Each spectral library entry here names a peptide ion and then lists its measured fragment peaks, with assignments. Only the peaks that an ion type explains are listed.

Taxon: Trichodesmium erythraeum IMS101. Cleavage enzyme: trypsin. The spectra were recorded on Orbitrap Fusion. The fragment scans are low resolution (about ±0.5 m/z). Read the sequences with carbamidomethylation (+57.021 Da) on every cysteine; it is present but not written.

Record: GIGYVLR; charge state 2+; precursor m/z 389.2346
135.97 : 268 Imm-Y
143.10 : 1000 a2
175.06 : 651 y1
228.09 : 210 b3
288.20 : 286 y2
387.14 : 300 y3
550.18 : 215 y4
607.30 : 877 y5
Reliability: 99%

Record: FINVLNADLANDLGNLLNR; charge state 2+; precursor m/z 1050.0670
175.02 : 110 y1
233.10 : 392 a2
261.08 : 436 b2
289.10 : 142 y2
375.11 : 1000 b3
376.15 : 260 b3+i
402.11 : 162 y3
446.18 : 248 a4
474.20 : 315 b4
686.36 : 339 y6
687.23 : 118 y6+i
799.39 : 855 y7
800.36 : 418 y7+i
914.35 : 231 y8
1028.43 : 354 y9
1099.43 : 622 y10
1100.45 : 362 y10+i
1212.55 : 447 y11
1213.59 : 408 y11+i
1327.57 : 458 y12
1328.54 : 367 y12+i
1398.59 : 271 y13
1399.57 : 270 y13+i
1512.63 : 417 y14
1513.61 : 484 y14+i
1625.71 : 265 y15
1626.66 : 295 y15+i
Reliability: 99%

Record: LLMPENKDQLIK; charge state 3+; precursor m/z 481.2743
147.11 : 278 y1
199.08 : 1000 a2
227.09 : 395 b2
406.12 : 99 y10³⁺
501.29 : 89 y4
543.21 : 613 y9²⁺
584.20 : 101 b5
608.78 : 144 y10²⁺
616.32 : 108 y5
744.38 : 90 y6
858.43 : 185 y7
859.40 : 107 y7+i
987.39 : 169 y8
1084.50 : 219 y9
1085.46 : 154 y9+i
Reliability: 99%